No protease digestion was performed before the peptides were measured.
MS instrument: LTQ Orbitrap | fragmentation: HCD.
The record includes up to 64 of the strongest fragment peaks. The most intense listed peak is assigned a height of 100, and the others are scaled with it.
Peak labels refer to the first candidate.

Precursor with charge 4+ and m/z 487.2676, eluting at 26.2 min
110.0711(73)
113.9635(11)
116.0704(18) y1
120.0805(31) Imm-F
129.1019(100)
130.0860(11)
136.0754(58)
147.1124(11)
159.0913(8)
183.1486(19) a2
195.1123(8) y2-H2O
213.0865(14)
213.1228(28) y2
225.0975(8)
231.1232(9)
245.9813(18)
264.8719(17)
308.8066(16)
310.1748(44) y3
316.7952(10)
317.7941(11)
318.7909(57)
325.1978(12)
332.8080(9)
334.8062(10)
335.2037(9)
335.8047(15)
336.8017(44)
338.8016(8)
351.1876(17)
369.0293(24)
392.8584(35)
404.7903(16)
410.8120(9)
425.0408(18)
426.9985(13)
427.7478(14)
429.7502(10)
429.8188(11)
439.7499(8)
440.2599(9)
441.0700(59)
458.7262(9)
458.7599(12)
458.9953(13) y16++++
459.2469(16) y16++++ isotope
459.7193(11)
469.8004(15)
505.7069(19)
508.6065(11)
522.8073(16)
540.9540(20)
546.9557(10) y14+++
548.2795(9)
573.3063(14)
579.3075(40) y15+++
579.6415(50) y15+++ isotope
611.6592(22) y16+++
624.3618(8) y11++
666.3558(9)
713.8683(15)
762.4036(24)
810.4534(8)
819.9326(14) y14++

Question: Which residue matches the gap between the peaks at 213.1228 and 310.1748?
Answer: The match is proline (P): gap 97.0520, residue mass 97.0528.

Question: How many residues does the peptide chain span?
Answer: Peptide length = 17 residues.

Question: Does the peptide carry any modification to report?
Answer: No.

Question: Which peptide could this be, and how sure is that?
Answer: {"LPPDFEKEGNRPKKPPP": "near certain, 99%"}